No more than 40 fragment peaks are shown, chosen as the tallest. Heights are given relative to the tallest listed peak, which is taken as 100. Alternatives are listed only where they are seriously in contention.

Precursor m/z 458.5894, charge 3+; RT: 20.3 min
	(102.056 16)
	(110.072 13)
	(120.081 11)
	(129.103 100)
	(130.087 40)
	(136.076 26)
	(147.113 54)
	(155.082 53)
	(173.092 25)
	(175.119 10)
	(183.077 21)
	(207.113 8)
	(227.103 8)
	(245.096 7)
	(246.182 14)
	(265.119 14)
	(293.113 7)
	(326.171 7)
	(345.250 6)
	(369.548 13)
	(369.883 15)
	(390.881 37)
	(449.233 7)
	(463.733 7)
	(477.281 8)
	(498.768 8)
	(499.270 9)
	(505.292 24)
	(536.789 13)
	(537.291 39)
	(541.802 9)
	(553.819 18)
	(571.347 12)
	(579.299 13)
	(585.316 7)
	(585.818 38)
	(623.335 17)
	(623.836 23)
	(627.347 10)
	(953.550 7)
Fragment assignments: {"Imm-E": 102.056, "y1-H2O": 129.103, "y1-NH3": 130.087, "Imm-Y": 136.076, "y1": 147.113, "y3-NH3(2+)": 173.092, "y9(2+)": 477.281, "y10(2+)": 541.802, "y11(2+)": 623.335, "y11(2+) 13C": 623.836, "y6": 627.347, "y9": 953.550}
Ranking: {"KYELGRPPANTK": "90%"}
PTMs: none
Mass error: +0.1 ppm
Explained intensity: 43%
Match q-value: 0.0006
Protein's organism: Sparus aurata
Measured neutral mass: 1372.746 Da
Stretches of unproven order: L4-R6, P7-T11

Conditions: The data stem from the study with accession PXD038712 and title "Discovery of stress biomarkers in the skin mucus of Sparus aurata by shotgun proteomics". Sample species: Sparus aurata. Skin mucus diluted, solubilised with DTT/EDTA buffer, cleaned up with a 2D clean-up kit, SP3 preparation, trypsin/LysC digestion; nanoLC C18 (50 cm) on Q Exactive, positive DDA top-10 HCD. Experimental condition: material: skin mucus; treatment: hypoxia. Proteins were proteolysed with trypsin. The data come from Q Exactive.